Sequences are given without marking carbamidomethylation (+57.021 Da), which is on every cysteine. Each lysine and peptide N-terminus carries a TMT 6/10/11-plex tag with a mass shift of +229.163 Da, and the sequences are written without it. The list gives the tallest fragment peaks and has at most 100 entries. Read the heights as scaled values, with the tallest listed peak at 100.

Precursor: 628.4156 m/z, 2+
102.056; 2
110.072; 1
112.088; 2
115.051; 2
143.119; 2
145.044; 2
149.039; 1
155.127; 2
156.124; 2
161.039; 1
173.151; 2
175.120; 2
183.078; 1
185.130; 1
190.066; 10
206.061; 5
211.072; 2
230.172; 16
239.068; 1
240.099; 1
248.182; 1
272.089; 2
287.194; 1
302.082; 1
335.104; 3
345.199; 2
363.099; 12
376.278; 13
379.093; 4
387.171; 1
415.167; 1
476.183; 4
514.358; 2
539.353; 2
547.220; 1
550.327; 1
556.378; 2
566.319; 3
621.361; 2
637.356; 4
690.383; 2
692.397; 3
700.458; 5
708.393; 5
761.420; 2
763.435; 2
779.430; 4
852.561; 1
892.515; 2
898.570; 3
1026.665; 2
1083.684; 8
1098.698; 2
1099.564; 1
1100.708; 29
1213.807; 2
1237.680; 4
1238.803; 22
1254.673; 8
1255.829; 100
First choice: GIRPQVK [85%]
PTMs: only the fixed ones; Elemental formula: C51[13C]8H104N14[15N]2O13; Calculated mass: 1254.8178 Da; Explained intensity: 43%; Bond coverage: 3 of 6; Protein: DNA-directed RNA polymerase subunit beta' (rpoC, Q0K607); Protein's organism: Cupriavidus necator
Peak annotations: 376.278 [y1] | 700.458 [y4] | 287.194 [b1] | 556.378 [b3] | 539.353 [b3-17] | 1255.829 [p] | 112.088 [R-17 immonium] | 230.172 [whole tag]

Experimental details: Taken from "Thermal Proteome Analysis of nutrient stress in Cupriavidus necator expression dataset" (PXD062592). Sample from Cupriavidus necator H16. Conditions of this sample: strain: H16; material: cells. The proteins underwent trypsin digestion. What were the spectra measured on? Q Exactive. These are deconvoluted peaks, so an ion of higher charge, the precursor included, can appear at its 1+ m/z.